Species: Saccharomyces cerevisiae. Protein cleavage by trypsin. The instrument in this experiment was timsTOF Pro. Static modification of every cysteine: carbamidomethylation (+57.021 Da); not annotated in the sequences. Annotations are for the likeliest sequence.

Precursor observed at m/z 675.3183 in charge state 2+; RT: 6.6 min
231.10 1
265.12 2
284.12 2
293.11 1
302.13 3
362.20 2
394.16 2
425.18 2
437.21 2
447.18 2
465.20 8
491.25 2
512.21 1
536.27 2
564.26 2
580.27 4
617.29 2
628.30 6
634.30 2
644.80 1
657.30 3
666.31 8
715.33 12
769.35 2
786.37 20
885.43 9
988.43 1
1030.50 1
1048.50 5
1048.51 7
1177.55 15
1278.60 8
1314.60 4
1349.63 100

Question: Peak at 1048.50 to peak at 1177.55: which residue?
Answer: The residue mass of glutamate (E) is 129.04, which matches the gap of 129.05.

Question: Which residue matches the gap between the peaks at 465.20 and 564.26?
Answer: Spacing 99.06 -> valine (V), residue mass 99.07.

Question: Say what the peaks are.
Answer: internal TE at 231.10, internal EY-CO at 265.12, b3-H2O+ at 284.12, internal EY at 293.11, b3+ at 302.13, y3+ at 362.20, internal TEY at 394.16, internal ASHE at 425.18, b4-H2O+ at 447.18, b4+ at 465.20, y4+ at 491.25, a5+ at 536.27, b5+ at 564.26, y10-H2O++ at 580.27, b6-H2O+ at 617.29, y5+ at 628.30, precursor-H2O++ at 666.31, y6+ at 715.33, y7-NH3+ at 769.35, y7+ at 786.37, y8+ at 885.43, b9+ at 988.43, y9-H2O+ at 1030.50, y9+ at 1048.50, y10+ at 1177.55, y11+ at 1278.60, precursor+ at 1349.63

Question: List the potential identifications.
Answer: ATEYVASHESQK (prob. 0.99)

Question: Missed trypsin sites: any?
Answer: No site was missed.